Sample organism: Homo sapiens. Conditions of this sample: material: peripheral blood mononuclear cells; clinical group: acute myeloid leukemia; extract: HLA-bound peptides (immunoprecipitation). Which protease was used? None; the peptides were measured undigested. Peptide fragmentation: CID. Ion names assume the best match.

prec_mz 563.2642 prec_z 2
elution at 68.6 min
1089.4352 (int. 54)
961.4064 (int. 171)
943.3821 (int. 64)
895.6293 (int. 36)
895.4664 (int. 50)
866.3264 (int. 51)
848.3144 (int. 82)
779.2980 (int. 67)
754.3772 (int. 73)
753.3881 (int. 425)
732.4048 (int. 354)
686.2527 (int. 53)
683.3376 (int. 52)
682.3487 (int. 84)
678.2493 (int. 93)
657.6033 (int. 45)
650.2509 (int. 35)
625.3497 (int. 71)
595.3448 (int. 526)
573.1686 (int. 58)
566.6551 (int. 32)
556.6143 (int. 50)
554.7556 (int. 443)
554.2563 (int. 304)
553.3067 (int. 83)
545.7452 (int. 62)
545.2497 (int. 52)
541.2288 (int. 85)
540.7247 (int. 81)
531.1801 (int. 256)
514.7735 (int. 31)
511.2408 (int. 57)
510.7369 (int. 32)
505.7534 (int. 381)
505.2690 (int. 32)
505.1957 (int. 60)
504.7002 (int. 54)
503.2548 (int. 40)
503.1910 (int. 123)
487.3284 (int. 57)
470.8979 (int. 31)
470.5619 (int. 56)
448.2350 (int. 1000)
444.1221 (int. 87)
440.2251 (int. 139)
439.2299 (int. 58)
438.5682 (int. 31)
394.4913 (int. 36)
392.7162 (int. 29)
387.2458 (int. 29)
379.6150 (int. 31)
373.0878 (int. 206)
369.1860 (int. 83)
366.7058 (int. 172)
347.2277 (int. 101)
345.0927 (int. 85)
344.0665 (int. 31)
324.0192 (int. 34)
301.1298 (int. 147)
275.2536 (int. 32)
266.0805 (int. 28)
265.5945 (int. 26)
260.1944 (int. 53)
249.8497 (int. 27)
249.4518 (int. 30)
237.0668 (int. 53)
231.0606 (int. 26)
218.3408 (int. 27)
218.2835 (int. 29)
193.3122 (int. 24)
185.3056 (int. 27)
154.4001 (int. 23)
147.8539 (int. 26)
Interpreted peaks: 260.19 [y2]; 347.23 [y3]; 595.34 [y5]; 732.40 [y6]; 366.71 [y6(2+)]; 895.47 [y7]; 448.24 [y7(2+)]; 505.75 [y8(2+)]; 231.06 [b2]; 531.18 [b4]; 678.25 [b5]; 779.30 [b6]; 866.33 [b7]; 439.23 [y7-H2O(2+)]; 848.31 [b7-H2O]; 961.41 [b8-H2O]; 503.19 [a4]; 650.25 [a5]; 554.26 [precursor-H2O(2+)]; 554.76 [precursor-NH3(2+)]; 301.13 [internal YH]
Candidate: DDYHFTSIK
Confidence: 0.99
Elemental formula: C51H72N12O17
Bond coverage: 7 of 8
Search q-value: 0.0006
Protein match: Myeloid cell nuclear differentiation antigen (MNDA, P41218)
Protein positions: 18-26
Organism: Homo sapiens
Order not shown by the fragments: I8-K9